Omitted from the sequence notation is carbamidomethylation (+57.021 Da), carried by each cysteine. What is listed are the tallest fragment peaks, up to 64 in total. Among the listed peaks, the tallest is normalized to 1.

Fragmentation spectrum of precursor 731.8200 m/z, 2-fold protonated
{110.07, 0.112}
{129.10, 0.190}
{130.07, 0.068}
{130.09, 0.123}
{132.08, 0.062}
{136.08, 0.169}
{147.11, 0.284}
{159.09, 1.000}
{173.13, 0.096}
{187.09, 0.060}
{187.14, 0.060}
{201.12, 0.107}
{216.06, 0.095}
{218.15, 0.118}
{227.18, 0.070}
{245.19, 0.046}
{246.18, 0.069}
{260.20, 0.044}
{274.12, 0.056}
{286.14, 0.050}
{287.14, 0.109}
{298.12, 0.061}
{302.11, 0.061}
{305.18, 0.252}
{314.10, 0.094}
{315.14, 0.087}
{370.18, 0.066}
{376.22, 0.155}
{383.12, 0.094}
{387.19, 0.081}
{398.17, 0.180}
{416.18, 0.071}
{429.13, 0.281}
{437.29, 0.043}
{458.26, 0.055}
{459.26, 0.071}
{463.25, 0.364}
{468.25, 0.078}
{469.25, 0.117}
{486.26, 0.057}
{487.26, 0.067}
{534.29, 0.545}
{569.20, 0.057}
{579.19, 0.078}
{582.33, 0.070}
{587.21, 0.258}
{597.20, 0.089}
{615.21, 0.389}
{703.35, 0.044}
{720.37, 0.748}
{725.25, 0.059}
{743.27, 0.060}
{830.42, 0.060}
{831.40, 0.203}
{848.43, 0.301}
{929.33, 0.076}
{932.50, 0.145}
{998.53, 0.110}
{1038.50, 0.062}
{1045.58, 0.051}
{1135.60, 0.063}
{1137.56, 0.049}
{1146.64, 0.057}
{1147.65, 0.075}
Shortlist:
1. [Gln->pyro-Glu]-QSDDWQWASASAK - 99%
Formula: C64H87N17O23 | Intensity explained: 65% | Bonds covered: 10 of 12 | Protein match: HAUS augmin-like complex subunit 7 (HAUS7, Q99871) | Residues: 196-208 | Precursor neutral mass: 1461.625 Da | Residues whose order the peaks leave open: Q1-D3
Assigned peaks: y1-H2O (129.10) | y1-NH3 (130.09) | y1 (147.11) | imm W (159.09) | y2-NH3 (201.12) | y2 (218.15) | int. DW-CO (274.12) | int. DW (302.11) | y3 (305.18) | b3 (314.10) | y4 (376.22) | b4 (429.13) | y5 (463.25) | y6 (534.29) | a5 (587.21) | b5-H2O (597.20) | b5 (615.21) | y7-NH3 (703.35) | y7 (720.37) | b6-H2O (725.25) | b6 (743.27) | y8-H2O (830.42) | y8-NH3 (831.40) | y8 (848.43)

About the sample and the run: Sample organism: Homo sapiens. The sample: strain: HEK293T; material: cells; method: Q Exactive, data-dependent MS/MS. Proteins were subjected to digestion with trypsin. Fragmentation: HCD.